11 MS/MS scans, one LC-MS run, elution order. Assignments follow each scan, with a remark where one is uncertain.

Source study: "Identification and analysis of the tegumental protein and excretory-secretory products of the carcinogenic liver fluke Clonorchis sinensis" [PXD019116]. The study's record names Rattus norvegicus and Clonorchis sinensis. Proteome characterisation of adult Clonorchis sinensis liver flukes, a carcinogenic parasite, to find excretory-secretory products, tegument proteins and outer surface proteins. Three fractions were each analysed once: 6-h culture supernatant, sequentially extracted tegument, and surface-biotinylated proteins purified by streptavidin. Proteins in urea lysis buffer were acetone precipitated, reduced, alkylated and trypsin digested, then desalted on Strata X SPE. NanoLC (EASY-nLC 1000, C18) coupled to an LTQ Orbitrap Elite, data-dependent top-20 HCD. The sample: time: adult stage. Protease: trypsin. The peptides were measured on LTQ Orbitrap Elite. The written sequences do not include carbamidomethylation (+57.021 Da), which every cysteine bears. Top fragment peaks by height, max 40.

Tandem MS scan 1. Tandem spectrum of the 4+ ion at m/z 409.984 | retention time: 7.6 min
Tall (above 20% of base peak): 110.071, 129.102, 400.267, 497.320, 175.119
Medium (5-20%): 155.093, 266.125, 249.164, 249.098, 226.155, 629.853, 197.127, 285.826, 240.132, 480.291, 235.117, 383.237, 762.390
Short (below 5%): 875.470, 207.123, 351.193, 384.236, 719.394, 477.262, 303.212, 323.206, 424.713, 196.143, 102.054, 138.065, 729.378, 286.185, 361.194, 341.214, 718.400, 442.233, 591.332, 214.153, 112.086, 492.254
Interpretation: HQLGGRPHEKPPKR (strong)
Cleavages seen: 7 of 13
Protein's organism: Clonorchis sinensis
Observed mass: 1635.907 Da
Ions assigned: E immonium (102.05) | H immonium (110.07) | R-NH3 immonium (112.09) | y(1) (175.12) | int(PH-CO) (207.12) | int(KP) (226.16) | int(PH) (235.12) | b(2)-NH3 (249.10) | y(4)++ (249.16) | b(2) (266.13) | y(2)-NH3 (286.19) | y(2) (303.21) | int(KPP) (323.21) | b(3)-H2O (361.19) | y(3)-NH3 (383.24) | int(LGGR) (384.24) | y(3) (400.27) | b(8)++ (442.23) | y(4)-NH3 (480.29) | int(PHEK) (492.25) | y(4) (497.32) | y(11)++ (629.85) | b(7)-NH3 (729.38)

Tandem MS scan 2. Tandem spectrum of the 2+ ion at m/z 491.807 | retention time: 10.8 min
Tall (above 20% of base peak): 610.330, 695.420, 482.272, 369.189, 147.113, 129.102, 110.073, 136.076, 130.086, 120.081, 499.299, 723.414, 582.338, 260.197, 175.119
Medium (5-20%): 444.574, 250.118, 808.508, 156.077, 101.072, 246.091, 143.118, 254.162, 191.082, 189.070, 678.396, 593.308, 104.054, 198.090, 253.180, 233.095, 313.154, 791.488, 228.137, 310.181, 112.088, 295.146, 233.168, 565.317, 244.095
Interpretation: RPDIQILK (strong)
Cleavages seen: 6 of 7
Protein's organism: Clonorchis sinensis
Observed mass: 981.599 Da
Ions assigned: Q immonium (101.07) | R-NH3 immonium (112.09) | y(1)-H2O (129.10) | y(1)-NH3 (130.09) | y(1) (147.11) | b(2) (254.16) | y(2) (260.20) | b(3) (369.19) | b(4) (482.27) | a(5) (582.34) | b(5)-NH3 (593.31) | b(5) (610.33) | a(6) (695.42) | b(6) (723.41)

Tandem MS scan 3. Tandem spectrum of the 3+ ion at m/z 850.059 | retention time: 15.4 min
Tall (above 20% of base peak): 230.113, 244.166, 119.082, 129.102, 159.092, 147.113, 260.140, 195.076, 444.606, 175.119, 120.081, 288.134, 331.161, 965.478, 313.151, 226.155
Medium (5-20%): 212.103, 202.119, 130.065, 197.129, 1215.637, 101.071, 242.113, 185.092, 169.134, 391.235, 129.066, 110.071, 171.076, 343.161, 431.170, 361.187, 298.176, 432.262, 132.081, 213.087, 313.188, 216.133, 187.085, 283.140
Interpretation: TQTWASTSSSDESSKPSGTMTFPK (strong)
Cleavages seen: 6 of 23
Observed mass: 2547.155 Da
Ions assigned: Q immonium (101.07) | F immonium (120.08) | y(1)-H2O (129.10) | y(1) (147.11) | W immonium (159.09) | int(PS) (185.09) | a(2) (202.12) | b(2)-H2O (212.10) | b(2)-NH3 (213.09) | int(SK) (216.13) | y(2)-H2O (226.16) | b(2) (230.11) | int(PSG) (242.11) | y(2) (244.17) | int(TW-CO) (260.14) | int(TW) (288.13) | b(3)-H2O (313.15) | int(SKP) (313.19) | b(3) (331.16) | int(PSGT) (343.16) | y(3) (391.24) | y(9) (965.48)

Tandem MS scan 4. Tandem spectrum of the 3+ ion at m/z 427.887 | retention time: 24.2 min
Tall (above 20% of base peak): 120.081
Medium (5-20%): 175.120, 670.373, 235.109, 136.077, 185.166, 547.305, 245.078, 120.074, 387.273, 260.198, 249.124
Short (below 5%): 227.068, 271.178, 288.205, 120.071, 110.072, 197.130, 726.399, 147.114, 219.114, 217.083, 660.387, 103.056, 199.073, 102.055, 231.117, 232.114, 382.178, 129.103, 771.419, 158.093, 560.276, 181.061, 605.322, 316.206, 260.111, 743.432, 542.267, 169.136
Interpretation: not identified
Observed mass: 1280.639 Da

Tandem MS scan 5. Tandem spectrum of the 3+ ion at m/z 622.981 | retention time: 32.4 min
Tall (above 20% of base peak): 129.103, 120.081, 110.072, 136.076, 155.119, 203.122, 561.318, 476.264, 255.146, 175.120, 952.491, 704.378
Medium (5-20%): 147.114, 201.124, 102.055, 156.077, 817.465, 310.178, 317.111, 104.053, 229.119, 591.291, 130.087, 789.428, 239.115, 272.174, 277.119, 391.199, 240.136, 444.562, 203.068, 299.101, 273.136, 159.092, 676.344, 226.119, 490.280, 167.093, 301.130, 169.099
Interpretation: FKDIFEEIYEKDYK (weak)
Observed mass: 1865.921 Da
Ions assigned: E immonium (102.06) | F immonium (120.08) | y(1)-H2O (129.10) | y(1)-NH3 (130.09) | Y immonium (136.08) | y(1) (147.11) | y(2) (310.18) | b(3) (391.20)

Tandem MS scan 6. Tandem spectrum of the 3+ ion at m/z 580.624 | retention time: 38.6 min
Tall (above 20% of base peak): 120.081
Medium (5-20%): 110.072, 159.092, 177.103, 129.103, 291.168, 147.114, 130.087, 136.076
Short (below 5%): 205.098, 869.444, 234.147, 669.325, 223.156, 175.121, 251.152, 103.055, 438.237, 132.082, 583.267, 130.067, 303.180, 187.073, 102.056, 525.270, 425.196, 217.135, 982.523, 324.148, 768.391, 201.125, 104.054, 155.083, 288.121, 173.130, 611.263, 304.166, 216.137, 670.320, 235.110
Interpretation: no confident match
Observed mass: 1738.850 Da

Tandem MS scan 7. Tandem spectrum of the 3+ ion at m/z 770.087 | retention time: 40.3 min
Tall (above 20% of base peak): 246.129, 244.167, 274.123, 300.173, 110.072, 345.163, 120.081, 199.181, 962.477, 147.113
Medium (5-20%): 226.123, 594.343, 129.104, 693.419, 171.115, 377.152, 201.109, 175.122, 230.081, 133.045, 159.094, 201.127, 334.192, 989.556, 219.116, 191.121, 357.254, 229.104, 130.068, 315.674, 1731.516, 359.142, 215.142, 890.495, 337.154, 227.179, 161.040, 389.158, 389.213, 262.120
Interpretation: CLAFNDIEPQAPVHFLVIPK (moderate)
Observed mass: 2307.239 Da
Ions assigned: H immonium (110.07) | F immonium (120.08) | y(1)-H2O (129.10) | a(1) (133.05) | y(1) (147.11) | int(AF-CO) (191.12) | int(AF) (219.12) | int(ND) (230.08) | y(2) (244.17) | a(2) (246.13) | int(FN) (262.12) | b(2) (274.12) | int(PVH) (334.19) | b(3) (345.16) | y(3) (357.25) | int(PVHFL) (594.34)

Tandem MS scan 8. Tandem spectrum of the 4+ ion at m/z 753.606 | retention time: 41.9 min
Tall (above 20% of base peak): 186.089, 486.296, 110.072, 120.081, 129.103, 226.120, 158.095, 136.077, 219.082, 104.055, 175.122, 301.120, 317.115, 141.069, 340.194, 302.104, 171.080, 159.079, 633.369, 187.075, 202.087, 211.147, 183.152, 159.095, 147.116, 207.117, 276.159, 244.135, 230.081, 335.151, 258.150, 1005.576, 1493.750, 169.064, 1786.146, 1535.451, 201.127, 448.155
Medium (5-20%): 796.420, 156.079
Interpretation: none found
Observed mass: 3010.395 Da

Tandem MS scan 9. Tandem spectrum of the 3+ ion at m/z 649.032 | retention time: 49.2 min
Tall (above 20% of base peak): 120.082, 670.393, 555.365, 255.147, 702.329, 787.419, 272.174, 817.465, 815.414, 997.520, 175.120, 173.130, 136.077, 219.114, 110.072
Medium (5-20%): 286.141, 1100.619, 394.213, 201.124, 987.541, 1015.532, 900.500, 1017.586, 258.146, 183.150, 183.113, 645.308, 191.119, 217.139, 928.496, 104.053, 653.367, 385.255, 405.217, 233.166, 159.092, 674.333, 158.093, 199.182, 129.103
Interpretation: LSGLLQPGTRGAHRHMGR at M+1 (very weak) / SLSIEEKIDIINAVESGK (very weak)
The fragments do not clearly separate these candidates.
Observed mass: 1944.074 Da (M+1 peak)
Ions assigned for the first candidate: M immonium (104.05) | H immonium (110.07) | y(1)-NH3 (158.09) | a(2) (173.13) | y(1) (175.12) | b(2)-H2O (183.11) | b(2) (201.12) | b(3) (258.15) | y(14)++ (787.42)

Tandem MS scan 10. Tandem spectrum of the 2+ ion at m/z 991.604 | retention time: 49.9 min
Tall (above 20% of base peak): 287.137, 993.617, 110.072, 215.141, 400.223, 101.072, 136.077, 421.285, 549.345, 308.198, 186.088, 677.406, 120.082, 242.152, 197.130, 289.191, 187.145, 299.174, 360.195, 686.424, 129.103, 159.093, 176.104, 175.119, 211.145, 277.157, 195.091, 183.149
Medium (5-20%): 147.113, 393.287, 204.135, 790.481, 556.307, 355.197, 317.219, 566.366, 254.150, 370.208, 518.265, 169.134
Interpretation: ITGQLYTIVPPILQQLGK (strong)
Cleavages seen: 7 of 17
Observed mass: 1981.193 Da
Ions assigned: Q immonium (101.07) | y(1)-H2O (129.10) | Y immonium (136.08) | y(1) (147.11) | a(2) (187.15) | b(2)-H2O (197.13) | y(2) (204.14) | b(2) (215.14) | b(3)-H2O (254.15) | int(TGQ) (287.14) | int(GQL) (299.17) | int(PPI) (308.20) | y(3) (317.22) | int(LQQ) (370.21) | b(4) (400.22) | int(PPIL) (421.29) | int(PPILQ) (549.35) | y(5)-NH3 (556.31) | int(PPILQQ) (677.41) | y(6) (686.42) | y(9) (993.62)

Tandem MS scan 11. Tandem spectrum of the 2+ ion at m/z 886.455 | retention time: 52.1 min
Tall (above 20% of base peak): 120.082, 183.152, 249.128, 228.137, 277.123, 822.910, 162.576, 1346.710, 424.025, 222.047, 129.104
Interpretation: KCHFYIHLKPPGFQ (weak)
Observed mass: 1770.895 Da
Ions assigned: F immonium (120.08) | y(2)-NH3 (277.12) | y(11) (1346.71)